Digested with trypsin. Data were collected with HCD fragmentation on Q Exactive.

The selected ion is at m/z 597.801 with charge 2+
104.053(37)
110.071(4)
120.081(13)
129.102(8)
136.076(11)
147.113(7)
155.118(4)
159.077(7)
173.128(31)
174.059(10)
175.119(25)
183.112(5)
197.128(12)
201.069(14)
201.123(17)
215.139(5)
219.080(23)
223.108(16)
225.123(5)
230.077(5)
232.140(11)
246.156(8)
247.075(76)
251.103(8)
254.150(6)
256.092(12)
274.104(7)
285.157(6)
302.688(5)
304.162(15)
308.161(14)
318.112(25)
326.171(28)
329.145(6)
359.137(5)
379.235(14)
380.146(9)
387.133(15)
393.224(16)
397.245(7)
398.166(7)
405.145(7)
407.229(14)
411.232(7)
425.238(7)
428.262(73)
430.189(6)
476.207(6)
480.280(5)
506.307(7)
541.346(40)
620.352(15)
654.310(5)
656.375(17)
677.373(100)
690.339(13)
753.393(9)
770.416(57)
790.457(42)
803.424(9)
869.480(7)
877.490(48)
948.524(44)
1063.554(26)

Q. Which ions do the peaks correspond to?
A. 175.12 = y1+ +R; 246.16 = y2+ +A; 393.22 = y3+ +F; 506.31 = y4+ +L; 620.35 = y5+ +N; 677.37 = y6+ +G; 790.46 = y7+ +L; 877.49 = y8+ +S; 948.52 = y9+ +A; 1063.55 = y10+ +D; 247.08 = b2+ +MD; 318.11 = b3+ +A; 405.15 = b4+ +S; 387.13 = b4-H2O+; 219.08 = a2+; 159.08 = int. AS; 173.13 = int. SL-CO; 183.11 = int. SL-H2O; 201.12 = int. SL; 256.09 = int. DAS-H2O; 274.10 = int. DAS; 285.16 = int. LGN; 104.05 = imm M; 120.08 = imm F

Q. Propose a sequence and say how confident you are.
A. MDASLGNLFAR (confident, 99%)

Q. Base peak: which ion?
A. The annotation at m/z 677.373 is y6+, which stands for the last 6 residues (GNLFAR), charge 1+.

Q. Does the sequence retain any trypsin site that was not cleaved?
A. It has none.